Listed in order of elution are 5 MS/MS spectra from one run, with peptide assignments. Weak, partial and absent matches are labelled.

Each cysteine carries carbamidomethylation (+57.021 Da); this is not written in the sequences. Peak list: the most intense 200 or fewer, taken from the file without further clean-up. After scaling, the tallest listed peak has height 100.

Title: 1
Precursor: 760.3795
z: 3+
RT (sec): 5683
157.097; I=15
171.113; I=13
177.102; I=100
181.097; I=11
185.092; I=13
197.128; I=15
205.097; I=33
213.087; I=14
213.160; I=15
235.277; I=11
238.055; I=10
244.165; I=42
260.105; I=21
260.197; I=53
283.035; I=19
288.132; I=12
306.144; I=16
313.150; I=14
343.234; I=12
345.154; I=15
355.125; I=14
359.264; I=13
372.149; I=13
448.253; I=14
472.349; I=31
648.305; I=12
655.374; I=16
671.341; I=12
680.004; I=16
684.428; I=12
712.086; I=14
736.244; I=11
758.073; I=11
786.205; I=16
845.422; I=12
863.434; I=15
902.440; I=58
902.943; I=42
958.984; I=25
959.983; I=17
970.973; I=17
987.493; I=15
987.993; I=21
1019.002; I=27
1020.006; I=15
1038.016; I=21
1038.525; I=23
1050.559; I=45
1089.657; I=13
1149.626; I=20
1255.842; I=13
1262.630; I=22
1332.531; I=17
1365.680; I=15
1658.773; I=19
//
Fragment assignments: 260.197: y2 +LK, 359.264: y3 +V, 472.349: y4 +L, 684.428: y6 +PD, 902.440: y15(2+), 958.984: y16(2+) +I, 987.493: y17(2+) +G, 1038.016: y18(2+) +T, 205.097: b2 +GF, 306.144: b3 +T, 288.132: b3-H2O, 345.154: b4-H2O, 177.102: a2, 902.943: y15(2+) isotope, 987.993: y17(2+) isotope, 1038.525: y18(2+) isotope
What it could be:
#1 GFTGIDSNYERPEEPDLVLK | 0.90
Bonds covered: 8 of 19 | Residues whose order the peaks leave open: G1-F2, D6-E14, P15-D16, L19-K20

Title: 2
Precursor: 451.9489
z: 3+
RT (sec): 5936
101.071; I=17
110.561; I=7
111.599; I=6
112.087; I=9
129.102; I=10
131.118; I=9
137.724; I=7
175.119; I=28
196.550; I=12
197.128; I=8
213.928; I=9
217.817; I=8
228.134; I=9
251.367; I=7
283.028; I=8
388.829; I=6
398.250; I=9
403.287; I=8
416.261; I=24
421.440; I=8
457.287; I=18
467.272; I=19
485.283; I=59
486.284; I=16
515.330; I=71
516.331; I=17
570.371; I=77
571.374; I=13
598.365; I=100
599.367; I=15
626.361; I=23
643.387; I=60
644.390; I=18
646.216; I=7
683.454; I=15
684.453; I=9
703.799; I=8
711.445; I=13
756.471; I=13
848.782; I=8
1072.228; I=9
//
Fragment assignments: 175.119: y1 +R, 416.261: y3 +QL, 515.330: y4 +V, 643.387: y5 +Q, 756.471: y6 +L, 398.250: b4, 485.283: b5 +S, 598.365: b6 +L, 711.445: b7 +L, 626.361: y5-NH3, 467.272: b5-H2O, 457.287: a5, 570.371: a6, 683.454: a7, 228.134: internal QV, 101.071: Imm-Q, 112.087: Imm-R-NH3, 486.284: b5 isotope, 516.331: y4 isotope, 571.374: a6 isotope, 599.367: b6 isotope, 644.390: y5 isotope, 684.453: a7 isotope
What it could be:
#1 RGLASLLQVQLR | 0.99
Bonds covered: 7 of 11 | Residues whose order the peaks leave open: R1-A4, Q10-L11

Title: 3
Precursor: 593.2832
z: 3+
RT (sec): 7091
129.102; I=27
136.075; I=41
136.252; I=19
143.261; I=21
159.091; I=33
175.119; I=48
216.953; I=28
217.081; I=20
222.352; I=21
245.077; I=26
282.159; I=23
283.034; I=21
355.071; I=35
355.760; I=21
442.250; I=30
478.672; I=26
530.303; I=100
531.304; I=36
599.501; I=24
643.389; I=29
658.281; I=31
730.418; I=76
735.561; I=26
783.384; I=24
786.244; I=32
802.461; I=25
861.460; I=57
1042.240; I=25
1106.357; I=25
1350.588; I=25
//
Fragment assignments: 175.119: y1 +R, 530.303: y5, 643.389: y6 +L, 730.418: y7 +S, 861.460: y8 +M, 658.281: b6, 159.091: Imm-W, 531.304: y5 isotope
What it could be:
#1 AWDEGVMQMSLGQVAR | 0.90
Bonds covered: 6 of 15 | Residues whose order the peaks leave open: A1-V6, M7-Q8, G12-A15

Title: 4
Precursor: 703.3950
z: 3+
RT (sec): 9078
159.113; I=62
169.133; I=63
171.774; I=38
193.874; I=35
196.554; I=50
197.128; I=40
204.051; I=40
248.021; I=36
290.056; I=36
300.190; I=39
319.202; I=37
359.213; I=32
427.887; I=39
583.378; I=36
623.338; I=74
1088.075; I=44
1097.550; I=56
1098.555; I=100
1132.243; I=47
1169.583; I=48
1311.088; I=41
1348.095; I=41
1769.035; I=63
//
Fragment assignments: 623.338: y5, 1097.550: y9, 300.190: b3 +SVI, 583.378: b6 +LGL, 159.113: a2
What it could be:
#1 SVILGLLMLAPVYDAYELK | 0.60
#2 something else | 0.40

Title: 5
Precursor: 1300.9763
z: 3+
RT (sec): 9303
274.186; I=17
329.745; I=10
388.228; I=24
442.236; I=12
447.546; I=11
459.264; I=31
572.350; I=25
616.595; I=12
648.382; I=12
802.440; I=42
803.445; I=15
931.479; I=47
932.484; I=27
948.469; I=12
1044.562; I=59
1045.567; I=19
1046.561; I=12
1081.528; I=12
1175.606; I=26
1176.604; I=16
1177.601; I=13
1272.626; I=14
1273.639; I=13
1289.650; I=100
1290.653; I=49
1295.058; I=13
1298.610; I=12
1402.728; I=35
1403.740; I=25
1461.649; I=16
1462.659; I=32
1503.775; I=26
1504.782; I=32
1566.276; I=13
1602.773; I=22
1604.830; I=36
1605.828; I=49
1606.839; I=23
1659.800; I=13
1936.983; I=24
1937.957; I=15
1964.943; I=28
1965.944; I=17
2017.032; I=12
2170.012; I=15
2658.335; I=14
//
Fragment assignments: 274.186: y2 +VR, 388.228: y3 +N, 459.264: y4 +A, 572.350: y5 +L, 802.440: y7 +TE, 931.479: y8 +E, 1044.562: y9 +L, 1175.606: y10 +M, 1289.650: y11 +N, 1402.728: y12 +I, 1503.775: y13 +T, 1604.830: y14 +T, 1936.983: y17 +GFQ, 1566.276: y28(2+), 1964.943: b19, 442.236: y4-NH3, 1272.626: y11-NH3, 803.445: y7 isotope, 932.484: y8 isotope, 1045.567: y9 isotope, 1046.561: y9 2nd isotope, 1176.604: y10 isotope, 1177.601: y10 2nd isotope, 1273.639: y11-NH3 isotope, 1290.653: y11 isotope, 1403.740: y12 isotope, 1504.782: y13 isotope, 1605.828: y14 isotope, 1606.839: y14 2nd isotope, 1965.944: b19 isotope
What it could be:
#1 GALENTLADTEGRYSAMLAGFQTTINMLETELANVR | 0.90
Bonds covered: 14 of 35 | Residues whose order the peaks leave open: G1-A8, D9-A19, G20-Q22, T30-E31, V35-R36

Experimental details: Sample origin: Sparus aurata. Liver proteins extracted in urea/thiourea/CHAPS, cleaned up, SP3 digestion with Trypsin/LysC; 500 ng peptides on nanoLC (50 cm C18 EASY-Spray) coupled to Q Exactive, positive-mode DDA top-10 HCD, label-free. Conditions of this sample: material: liver; trial: overcrowding; time: 54 days. enzyme=trypsin. Tandem mass spectra were obtained on Q Exactive.